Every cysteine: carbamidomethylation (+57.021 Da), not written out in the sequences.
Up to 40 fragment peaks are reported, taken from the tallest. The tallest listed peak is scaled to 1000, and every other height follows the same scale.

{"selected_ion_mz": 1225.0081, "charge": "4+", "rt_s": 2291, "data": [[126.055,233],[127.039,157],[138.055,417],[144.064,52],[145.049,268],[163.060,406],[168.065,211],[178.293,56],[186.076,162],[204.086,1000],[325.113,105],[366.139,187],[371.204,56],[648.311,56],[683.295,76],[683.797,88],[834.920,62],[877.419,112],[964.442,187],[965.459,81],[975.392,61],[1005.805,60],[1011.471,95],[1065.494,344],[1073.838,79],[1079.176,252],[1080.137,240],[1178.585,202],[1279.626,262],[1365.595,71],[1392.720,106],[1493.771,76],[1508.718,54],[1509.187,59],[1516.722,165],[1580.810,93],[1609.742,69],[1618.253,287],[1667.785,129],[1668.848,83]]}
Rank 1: TPQNSADCTYN[Glycan:HexNAc2Hex9]LSSTLTLTSTQYNSHK
How sure: 0.90
Molecular formula: C196H314N38O104S
Monoisotopic mass: 4896.0171 Da
Intensity explained: 66%
Observed mass: 4896.003 Da
Stretches of unproven order: T1-T9, Y10-L12, T21-Q22, Y23-N24, S25-K27
Ion assignments: 138.055 [ox HexNAc fragment]; 144.064 [ox HexNAc fragment]; 168.065 [ox HexNAc-2H2O]; 186.076 [ox HexNAc-H2O]; 204.086 [ox HexNAc]; 366.139 [ox HexHexNAc]; 371.204 [y3]; 648.311 [y5]; 877.419 [y7]; 964.442 [y8]; 975.392 [b9]; 1011.471 [Y0+++]; 1065.494 [y9]; 1079.176 [Y1+++]; 1178.585 [y10]; 1279.626 [y11]; 1365.595 [b12]; 1392.720 [y12]; 1493.771 [y13]; 1516.722 [Y0++]; 1580.810 [y14]; 1618.253 [Y1++]

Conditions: Origin (species): Homo sapiens. Conditions of this sample: strain: HTR8/SVneo; material: cell lysate; extract: immunoprecipitation (protein A/G beads), SDS-PAGE. Protein digestion was performed with trypsin. For these measurements the instrument was LTQ Orbitrap Elite and fragmentation was done by HCD.